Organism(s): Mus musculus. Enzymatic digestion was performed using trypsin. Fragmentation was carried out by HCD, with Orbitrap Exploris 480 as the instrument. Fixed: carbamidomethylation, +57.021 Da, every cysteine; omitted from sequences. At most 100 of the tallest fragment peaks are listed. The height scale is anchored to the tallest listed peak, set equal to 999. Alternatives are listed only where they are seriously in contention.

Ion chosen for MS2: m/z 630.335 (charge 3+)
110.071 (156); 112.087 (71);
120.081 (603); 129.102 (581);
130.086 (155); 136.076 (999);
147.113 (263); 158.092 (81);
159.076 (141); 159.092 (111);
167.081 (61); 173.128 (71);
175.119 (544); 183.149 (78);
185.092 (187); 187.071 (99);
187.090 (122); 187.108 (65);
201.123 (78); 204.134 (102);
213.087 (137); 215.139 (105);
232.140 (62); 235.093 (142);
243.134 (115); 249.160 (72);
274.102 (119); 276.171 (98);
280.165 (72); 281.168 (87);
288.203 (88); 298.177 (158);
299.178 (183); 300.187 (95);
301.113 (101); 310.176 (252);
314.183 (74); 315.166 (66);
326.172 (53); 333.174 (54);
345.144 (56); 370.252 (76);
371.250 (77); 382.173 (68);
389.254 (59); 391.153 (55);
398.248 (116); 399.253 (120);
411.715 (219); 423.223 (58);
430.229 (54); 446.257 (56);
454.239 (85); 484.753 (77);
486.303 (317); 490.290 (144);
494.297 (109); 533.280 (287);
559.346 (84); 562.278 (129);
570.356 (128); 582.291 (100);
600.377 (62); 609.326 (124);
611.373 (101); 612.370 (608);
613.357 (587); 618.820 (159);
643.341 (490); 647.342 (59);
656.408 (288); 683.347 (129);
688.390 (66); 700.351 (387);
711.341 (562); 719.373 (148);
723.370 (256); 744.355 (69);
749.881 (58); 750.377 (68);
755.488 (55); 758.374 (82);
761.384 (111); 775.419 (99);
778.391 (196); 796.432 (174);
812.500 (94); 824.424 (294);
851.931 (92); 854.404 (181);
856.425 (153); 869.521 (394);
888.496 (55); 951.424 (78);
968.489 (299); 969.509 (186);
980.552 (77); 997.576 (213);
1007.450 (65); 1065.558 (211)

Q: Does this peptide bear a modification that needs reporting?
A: No, nothing to report.

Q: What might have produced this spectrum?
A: RAPEQELPPLDPEEIR
P(correct): 90%

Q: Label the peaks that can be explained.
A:
112.087,R-NH3 immonium
158.092,y1-NH3
175.119,y1
288.203,y2
454.239,b4
484.753,y8^2
533.280,y9^2
582.291,b5
643.341,y5
683.347,a6
711.341,b6
758.374,y6
796.432,a7
824.424,b7
1065.558,y9
Probably co-isolated: FKLEENYNMNDALYK (3+, m/z 631.30): y1 147.113, b2 276.171, y2 310.176, b3 389.254, y4 494.297, y5 609.326, b5 647.342, y6 723.370, b6 761.384, y7 854.404